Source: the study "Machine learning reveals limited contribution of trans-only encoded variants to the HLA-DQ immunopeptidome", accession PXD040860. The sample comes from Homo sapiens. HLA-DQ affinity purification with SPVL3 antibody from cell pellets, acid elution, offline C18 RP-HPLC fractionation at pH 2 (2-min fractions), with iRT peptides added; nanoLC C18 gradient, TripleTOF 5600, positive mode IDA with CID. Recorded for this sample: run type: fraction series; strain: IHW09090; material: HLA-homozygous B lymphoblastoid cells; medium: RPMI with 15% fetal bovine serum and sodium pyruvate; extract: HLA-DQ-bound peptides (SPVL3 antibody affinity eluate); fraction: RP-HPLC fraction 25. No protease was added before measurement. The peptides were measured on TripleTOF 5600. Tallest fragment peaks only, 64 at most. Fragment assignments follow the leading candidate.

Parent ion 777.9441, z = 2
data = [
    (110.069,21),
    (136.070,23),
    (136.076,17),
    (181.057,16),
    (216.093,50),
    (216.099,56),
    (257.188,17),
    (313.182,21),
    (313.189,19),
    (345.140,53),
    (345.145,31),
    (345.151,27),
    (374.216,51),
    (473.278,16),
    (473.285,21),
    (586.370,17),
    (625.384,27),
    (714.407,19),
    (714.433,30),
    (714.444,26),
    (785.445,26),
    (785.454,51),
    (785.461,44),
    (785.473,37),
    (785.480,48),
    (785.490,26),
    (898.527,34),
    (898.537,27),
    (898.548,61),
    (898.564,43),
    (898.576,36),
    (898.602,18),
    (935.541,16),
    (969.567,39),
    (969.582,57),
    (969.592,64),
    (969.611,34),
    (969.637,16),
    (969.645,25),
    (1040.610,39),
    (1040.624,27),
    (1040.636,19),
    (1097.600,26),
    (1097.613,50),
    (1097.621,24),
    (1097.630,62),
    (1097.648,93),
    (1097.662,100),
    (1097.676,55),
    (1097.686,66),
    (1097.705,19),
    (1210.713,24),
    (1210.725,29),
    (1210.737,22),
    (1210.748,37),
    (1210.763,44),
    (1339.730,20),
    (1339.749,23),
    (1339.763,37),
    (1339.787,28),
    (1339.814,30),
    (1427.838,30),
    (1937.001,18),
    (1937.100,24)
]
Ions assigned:
y11	1097.648
y8	898.548
y9	969.582
b2	216.099
b3	345.140
y3	374.216
y7	785.461
y13	1339.763
y6	714.433
y12	1210.725
y10	1040.624
y4	473.285
internal-LAQ	313.189
y5	586.370
Sequence: SQELGAALAQLVAQR 99%
Modifications: none
Molecular formula: C66H115N21O22
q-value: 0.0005
Protein: 6-phosphogluconolactonase (PGLS, O95336)
Precursor neutral mass: 1553.874 Da